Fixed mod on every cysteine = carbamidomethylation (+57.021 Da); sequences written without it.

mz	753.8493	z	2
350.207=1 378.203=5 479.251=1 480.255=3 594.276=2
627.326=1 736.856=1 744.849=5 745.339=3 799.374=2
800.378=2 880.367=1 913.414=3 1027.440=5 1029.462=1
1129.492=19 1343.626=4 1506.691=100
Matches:
1. YK(hib)TDNGDFASFR - strong, 90%
Formula: C67H95N17O23 | Precursor error: +3.6 ppm | Intensity explained: 97% | Species: Mus musculus | Observed mass: 1505.684 Da | Order not fixed by the main ion series: G6-D7, A9-R12
Annotated peaks:
- precursor, 1506.691
- y10, 1129.492
- precursor-H2O 2+, 744.849
- b2, 378.203
- b8, 1027.440
- y11, 1343.626
- y8, 913.414
- y4, 480.255
- precursor-NH3 2+, 745.339
- y7, 799.374
- b4, 594.276
- b3, 479.251
- a2, 350.207
- b7, 880.367
- y5, 627.326

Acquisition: The origin of the sample is Mus musculus. Sample conditions: material: kidney. The sample was digested using trypsin. Note that the instrument was timsTOF Pro. Note that fragments of known charge are reported as if singly charged.